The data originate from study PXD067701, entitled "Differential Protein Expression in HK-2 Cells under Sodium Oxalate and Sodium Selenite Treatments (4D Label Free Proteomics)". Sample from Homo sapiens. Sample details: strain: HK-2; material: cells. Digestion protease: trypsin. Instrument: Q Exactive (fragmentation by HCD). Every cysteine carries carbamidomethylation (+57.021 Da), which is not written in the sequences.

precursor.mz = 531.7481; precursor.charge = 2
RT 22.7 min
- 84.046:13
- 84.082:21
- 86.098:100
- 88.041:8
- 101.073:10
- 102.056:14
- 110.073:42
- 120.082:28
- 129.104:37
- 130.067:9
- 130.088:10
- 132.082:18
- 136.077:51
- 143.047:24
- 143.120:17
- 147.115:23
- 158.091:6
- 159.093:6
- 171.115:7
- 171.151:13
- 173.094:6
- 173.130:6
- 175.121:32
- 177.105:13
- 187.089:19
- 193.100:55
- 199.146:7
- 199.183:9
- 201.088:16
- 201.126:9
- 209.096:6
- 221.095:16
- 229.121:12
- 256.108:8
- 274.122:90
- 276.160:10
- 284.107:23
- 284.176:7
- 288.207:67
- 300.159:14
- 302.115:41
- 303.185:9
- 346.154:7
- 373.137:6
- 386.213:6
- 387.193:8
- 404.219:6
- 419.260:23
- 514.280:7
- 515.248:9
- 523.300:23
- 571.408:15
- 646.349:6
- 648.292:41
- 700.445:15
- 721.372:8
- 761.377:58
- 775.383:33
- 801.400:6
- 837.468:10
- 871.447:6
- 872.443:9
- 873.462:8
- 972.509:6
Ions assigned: 147.12 -> y1 | 276.16 -> y2 | 404.22 -> y3 | 648.29 -> y5 | 761.38 -> y6 | 302.12 -> b2 | 129.10 -> y1-H2O | 130.09 -> y1-NH3 | 386.21 -> y3-H2O | 387.19 -> y3-NH3 | 515.25 -> y4-H2O | 284.11 -> b2-H2O | 88.04 -> a1 | 274.12 -> a2 | 84.05 -> E-H2O immonium | 84.08 -> K-NH3 immonium | 86.10 -> L/I immonium | 101.07 -> Q immonium | 102.06 -> E immonium | 159.09 -> W immonium
Sequence: DWIDEQEK, very high
PTMs: none
Elemental formula: C46H67N11O18
Monoisotopic mass: 1061.4666 Da
Error: +14.2 ppm
Explained intensity: 43%
Backbone bonds with an ion: 5 of 7
Protein: Interleukin enhancer-binding factor 3 (ILF3, Q12906)
Precursor neutral mass: 1061.482 Da
Stretches of unproven order: D1-W2, D4-E5